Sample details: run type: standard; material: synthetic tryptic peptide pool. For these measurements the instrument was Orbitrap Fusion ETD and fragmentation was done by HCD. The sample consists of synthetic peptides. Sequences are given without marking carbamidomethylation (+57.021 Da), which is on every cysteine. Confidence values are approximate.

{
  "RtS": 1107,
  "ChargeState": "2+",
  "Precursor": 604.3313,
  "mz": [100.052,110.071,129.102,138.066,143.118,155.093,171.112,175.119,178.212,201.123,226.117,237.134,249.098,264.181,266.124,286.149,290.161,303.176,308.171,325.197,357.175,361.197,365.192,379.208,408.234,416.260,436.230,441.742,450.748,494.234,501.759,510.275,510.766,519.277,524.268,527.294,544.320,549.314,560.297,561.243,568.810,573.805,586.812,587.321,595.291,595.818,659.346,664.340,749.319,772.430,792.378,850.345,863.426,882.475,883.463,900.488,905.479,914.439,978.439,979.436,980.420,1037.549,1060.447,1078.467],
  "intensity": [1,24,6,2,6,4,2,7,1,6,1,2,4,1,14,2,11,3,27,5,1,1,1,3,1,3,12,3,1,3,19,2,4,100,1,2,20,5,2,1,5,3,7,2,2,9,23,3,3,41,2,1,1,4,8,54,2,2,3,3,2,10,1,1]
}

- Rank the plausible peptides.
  {"AVHQIDQLQR": "near certain, 99%"}

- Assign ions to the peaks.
  110.071 → imm. H
143.118 → a2
171.112 → b2
175.119 → y1
237.134 → int(VH)
266.124 → int(HQ)
286.149 → y2-NH3
290.161 → b3-H2O
303.176 → y2
308.171 → b3
357.175 → int(QID)
365.192 → int(VHQ)
379.208 → int(HQI)
408.234 → a4
416.260 → y3
436.230 → b4
441.742 → y7-H2O²⁺
450.748 → y7²⁺
494.234 → int(HQID)
510.275 → y8-H2O²⁺
510.766 → y8-NH3²⁺
519.277 → y8²⁺
527.294 → y4-NH3
544.320 → y4
549.314 → b5
560.297 → y9-NH3²⁺
568.810 → y9²⁺
595.818 → p-NH3²⁺
659.346 → y5
664.340 → b6
772.430 → y6
882.475 → y7-H2O
883.463 → y7-NH3
900.488 → y7
905.479 → b8
1037.549 → y8

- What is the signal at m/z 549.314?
  At m/z 549.314: b5, corresponding to the first 5 residues (AVHQI), charge 1+.

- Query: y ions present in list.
  y1, y2, y3, y4, y5, y6, y7, y8 and y9.